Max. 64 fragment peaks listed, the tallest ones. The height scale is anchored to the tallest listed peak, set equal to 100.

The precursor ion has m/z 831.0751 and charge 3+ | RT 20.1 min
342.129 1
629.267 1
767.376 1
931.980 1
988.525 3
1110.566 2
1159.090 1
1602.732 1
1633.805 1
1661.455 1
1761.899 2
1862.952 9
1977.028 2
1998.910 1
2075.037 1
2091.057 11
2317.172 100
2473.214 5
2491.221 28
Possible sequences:
1. SSPEDLTQDFEELKREERGLL: strong
Modifications: none | Chemical formula: C106H171N29O40 | Calculated monoisotopic mass: 2490.2238 Da | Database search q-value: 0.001 | Observed mass: 2490.203 Da
Peak assignments:
internal PED: 342.129
b6: 629.267
y15^2+: 931.980
y16^2+: 988.525
y18^2+: 1110.566
y19^2+: 1159.090
b14-NH3: 1602.732
y13: 1633.805
y14: 1761.899
y15: 1862.952
y17: 2091.057
y19: 2317.172
precursor: 2491.221

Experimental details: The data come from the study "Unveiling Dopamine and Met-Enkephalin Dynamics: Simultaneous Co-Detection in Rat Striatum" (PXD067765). Biological source: Rattus norvegicus. Digestion enzyme: none used. Acquired on timsTOF Pro 2.